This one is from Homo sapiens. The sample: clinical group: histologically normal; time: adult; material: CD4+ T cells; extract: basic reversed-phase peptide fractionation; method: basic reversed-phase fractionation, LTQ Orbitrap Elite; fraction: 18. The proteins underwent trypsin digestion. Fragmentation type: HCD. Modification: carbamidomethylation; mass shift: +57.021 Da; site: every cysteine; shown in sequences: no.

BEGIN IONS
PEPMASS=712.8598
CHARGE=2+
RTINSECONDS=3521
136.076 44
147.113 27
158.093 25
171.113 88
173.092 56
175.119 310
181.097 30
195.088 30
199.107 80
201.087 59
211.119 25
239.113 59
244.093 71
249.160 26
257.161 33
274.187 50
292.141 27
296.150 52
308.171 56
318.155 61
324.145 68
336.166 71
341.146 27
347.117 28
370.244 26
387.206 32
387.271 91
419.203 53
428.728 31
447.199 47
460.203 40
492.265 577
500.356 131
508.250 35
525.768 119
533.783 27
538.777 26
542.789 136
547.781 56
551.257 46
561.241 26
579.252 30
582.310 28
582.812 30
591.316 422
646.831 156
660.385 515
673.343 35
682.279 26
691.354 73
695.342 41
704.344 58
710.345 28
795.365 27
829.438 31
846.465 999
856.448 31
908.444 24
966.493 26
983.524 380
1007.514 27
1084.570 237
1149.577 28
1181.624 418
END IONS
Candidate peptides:
1. [+43.0058]-AEPTHWCLLVR, confident
PTMs: carbamylation on the N-terminus
Chemical formula: C63H97N19O17S
Precursor error: +1.4 ppm
Intensity explained: 85%
Neutral mass: 1423.705 Da
Residues whose order the peaks leave open: A1-E2
Assignments: 158.093 (y1-NH3), 171.113 (int(PT-CO)), 175.119 (y1), 181.097 (int(PT-H2O)), 199.107 (int(PT)), 211.119 (int(TH-CO)), 239.113 (int(TH)), 244.093 (b2), 257.161 (y2-NH3), 274.187 (y2), 296.150 (int(HW-CO)), 318.155 (int(PTH-H2O)), 324.145 (int(HW)), 336.166 (int(PTH)), 341.146 (b3), 347.117 (int(WC)), 370.244 (y3-NH3), 387.206 (int(CLL)), 387.271 (y3), 460.203 (int(WCL)), 492.265 (y7++), 500.356 (y4), 533.783 (y8-H2O++), 542.789 (y8++), 551.257 (a5), 561.241 (b5-H2O), 579.252 (b5), 582.310 (y9-H2O++), 582.812 (y9-H2O++ isotope), 591.316 (y9++), 646.831 (y10-H2O++), 660.385 (y5), 682.279 (int(PTHWC)), 704.344 (prec-NH3++), 795.365 (int(PTHWCL)), 829.438 (y6-NH3), 846.465 (y6), 966.493 (y7-NH3), 983.524 (y7), 1084.570 (y8), 1181.624 (y9)